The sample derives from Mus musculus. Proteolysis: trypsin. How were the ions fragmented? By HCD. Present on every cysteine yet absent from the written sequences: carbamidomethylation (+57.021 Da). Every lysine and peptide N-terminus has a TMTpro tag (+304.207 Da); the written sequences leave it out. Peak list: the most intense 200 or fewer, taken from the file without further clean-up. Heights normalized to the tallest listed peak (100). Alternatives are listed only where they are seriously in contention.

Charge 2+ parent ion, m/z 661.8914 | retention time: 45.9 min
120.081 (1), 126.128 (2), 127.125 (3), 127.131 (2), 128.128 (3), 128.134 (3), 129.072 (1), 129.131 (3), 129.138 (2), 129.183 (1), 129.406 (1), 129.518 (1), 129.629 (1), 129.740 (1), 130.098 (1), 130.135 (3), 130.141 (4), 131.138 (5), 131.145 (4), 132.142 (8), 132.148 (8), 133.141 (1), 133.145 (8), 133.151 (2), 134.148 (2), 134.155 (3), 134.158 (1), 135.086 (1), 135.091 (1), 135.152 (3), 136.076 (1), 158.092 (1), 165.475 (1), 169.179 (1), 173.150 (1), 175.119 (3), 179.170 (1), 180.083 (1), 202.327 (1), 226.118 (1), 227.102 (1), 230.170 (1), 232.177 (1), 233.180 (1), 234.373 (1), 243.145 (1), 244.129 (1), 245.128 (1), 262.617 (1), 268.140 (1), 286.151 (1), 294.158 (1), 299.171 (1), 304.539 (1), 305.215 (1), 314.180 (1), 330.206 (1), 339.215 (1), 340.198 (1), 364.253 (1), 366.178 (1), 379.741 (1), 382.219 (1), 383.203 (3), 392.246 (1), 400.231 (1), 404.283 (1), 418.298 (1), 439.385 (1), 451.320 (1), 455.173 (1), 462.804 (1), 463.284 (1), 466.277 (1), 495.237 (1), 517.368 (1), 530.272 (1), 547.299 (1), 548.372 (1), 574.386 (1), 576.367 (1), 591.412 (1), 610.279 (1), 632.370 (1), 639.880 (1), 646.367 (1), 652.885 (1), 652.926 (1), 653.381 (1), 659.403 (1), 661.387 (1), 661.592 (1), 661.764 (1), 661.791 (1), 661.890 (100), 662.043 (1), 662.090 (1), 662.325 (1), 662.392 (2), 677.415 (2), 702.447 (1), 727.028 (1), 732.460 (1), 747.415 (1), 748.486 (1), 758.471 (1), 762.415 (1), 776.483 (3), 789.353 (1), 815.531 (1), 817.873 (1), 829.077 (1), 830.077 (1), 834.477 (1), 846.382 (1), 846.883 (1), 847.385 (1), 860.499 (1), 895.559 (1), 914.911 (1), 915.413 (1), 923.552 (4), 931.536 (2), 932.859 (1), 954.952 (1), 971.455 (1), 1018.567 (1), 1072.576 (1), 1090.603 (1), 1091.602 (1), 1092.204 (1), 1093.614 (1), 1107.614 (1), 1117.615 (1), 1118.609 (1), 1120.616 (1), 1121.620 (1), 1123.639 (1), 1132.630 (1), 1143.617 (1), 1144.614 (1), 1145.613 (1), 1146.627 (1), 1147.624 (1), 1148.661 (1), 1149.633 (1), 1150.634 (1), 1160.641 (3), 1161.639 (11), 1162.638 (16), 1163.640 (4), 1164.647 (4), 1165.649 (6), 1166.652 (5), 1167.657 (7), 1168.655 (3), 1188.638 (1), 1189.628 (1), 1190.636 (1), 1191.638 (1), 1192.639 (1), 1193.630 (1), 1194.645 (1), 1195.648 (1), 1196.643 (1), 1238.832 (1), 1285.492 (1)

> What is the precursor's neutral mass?
(m/z − 1.00728) × 2 = 1321.768 Da.

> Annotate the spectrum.
120.08  immonium F
126.13  tag reporter
127.13  tag reporter
127.13  tag reporter
128.13  tag reporter
128.13  tag reporter
129.13  tag reporter
129.14  tag reporter
130.14  tag reporter
130.14  tag reporter
131.14  tag reporter
131.15  tag reporter
132.14  tag reporter
132.15  tag reporter
133.14  tag reporter
133.15  tag reporter
133.15  tag reporter
134.15  tag reporter
134.16  tag reporter
134.16  tag reporter
135.15  tag reporter
158.09  y1-NH3
175.12  y1
286.15  y2-NH3
305.22  intact tag
364.25  a1
382.22  y3-H2O
383.20  y3-NH3
392.25  b1
400.23  y3
463.28  b2
530.27  y4-NH3
547.30  y4
548.37  a3
576.37  b3
646.37  y5
652.89  parent-H2O++
653.38  parent-H2O++ iso1
659.40  b4-H2O
661.89  parent++
677.42  b4
747.42  y6
748.49  a5
758.47  b5-H2O
776.48  b5
860.50  y7
895.56  a6
923.55  b6
931.54  y8
1148.66  b8

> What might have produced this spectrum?
SAITVFPQR 0.99

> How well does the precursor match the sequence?
The deviation from the calculated m/z of 661.8912 is +0.3 ppm.